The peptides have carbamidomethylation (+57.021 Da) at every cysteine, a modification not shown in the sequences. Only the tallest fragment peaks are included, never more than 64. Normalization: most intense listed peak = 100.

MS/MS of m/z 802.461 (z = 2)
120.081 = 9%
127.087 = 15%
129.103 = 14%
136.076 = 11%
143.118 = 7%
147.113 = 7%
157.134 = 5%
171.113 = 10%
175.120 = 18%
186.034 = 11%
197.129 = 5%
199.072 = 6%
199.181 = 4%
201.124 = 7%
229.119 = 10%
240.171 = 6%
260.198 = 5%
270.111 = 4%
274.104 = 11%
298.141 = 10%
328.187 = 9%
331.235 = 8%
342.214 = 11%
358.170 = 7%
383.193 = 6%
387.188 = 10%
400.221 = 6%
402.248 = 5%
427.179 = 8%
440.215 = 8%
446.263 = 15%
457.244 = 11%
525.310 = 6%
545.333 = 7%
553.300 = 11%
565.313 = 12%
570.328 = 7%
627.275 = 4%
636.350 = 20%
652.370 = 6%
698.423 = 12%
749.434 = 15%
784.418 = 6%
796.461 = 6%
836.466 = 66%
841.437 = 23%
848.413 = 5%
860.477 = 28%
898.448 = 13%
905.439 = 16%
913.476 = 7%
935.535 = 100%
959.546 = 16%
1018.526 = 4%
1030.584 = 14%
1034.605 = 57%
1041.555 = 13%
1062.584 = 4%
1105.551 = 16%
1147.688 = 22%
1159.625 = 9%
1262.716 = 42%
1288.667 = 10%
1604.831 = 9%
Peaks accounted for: 136.076 immonium Y | 143.118 a2 | 171.113 b2 | 175.120 y1 | 201.124 int SL | 229.119 int DL | 328.187 int DLV | 342.214 b3 | 400.221 int K(carb)DL | 402.248 y3 | 440.215 b4-NH3 | 457.244 b4 | 553.300 b5-NH3 | 565.313 y4 | 570.328 b5 | 636.350 y5 | 652.370 b6-NH3 | 749.434 y6 | 836.466 y7 | 935.535 y8 | 1034.605 y9 | 1147.688 y10 | 1262.716 y11
First choice: VAK(carb)DLVVSLAYQVR, probability 90%
Monoisotopic mass: 1602.9093 Da
Intensity explained: 54%
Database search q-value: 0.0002

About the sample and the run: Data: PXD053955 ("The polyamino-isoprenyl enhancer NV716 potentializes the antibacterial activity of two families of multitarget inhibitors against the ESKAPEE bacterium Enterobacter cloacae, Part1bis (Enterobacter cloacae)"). The origin of the sample is Enterobacter cloacae. Sample details: strain: ATCC 23355; material: cell lysate; extract: streptavidin enrichment of click-labelled proteins. The digest was prepared with trypsin. MS instrument: Q Exactive Plus. Processing: isotope clusters collapsed and converted to charge 1; other peaks left as measured.